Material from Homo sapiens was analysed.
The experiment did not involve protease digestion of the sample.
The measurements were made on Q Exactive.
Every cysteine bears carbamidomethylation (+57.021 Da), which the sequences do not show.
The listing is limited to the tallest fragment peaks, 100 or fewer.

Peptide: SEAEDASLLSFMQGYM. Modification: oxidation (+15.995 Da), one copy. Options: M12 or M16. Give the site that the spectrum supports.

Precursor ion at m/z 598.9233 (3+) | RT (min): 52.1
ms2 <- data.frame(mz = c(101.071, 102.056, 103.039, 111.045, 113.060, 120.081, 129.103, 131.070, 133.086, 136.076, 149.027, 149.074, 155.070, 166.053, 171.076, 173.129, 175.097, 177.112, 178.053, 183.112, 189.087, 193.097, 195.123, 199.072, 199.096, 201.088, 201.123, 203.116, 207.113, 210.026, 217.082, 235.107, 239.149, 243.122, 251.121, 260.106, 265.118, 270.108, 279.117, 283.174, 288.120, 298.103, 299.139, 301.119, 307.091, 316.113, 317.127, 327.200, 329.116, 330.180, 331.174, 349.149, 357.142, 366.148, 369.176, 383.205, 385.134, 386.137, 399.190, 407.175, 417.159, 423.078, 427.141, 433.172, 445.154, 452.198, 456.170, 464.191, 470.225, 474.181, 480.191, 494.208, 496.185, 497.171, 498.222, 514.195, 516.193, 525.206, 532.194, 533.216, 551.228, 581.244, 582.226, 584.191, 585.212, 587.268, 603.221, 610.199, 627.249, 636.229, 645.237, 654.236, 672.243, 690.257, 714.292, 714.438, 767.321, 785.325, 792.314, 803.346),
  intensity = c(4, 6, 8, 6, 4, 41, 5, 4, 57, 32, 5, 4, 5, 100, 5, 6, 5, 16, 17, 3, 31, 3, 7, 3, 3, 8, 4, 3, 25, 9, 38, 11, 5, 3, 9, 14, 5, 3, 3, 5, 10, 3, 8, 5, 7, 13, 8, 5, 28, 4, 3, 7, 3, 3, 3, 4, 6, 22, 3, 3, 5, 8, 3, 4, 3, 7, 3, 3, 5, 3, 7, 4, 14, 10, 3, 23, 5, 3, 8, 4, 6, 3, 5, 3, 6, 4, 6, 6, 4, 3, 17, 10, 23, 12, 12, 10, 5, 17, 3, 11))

For y1 at 166.053, y2 at 329.116 and y4 at 514.195, M16 gives a match and placement on M12 gives none. The modification is on M16: SEAEDASLLSFMQGYM(ox).

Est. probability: 99%
Interpreted peaks: y1 (166.053), y2 (329.116), y3 (386.137), y4 (514.195), y5 (645.237), y6 (792.314), b2 (217.082), b3 (288.120), b4 (417.159), b5 (532.194), b6 (603.221), b7 (690.257), b8 (803.346), y2-64 (265.118), y4-18 (496.185), y4-17 (497.171), b2-18 (199.072), b3-18 (270.108), b6-18 (585.212), b7-18 (672.243), b8-18 (785.325), a2 (189.087), internal SL-28 (173.129), internal SL-18 (183.112), internal EA (201.088), internal SL (201.123), internal SF-28 (207.113), internal SF (235.107), internal FM-28 (251.121), internal MQ (260.106), internal FM (279.117), internal AED-18 (298.103), internal AED (316.113), internal MQG (317.127), internal QGY (349.149), internal SFM (366.148), internal FMQ (407.175), internal EAED (445.154), internal MQGY (480.191), internal SFMQ (494.208), Q immonium (101.071), E immonium (102.056), F immonium (120.081), Y immonium (136.076)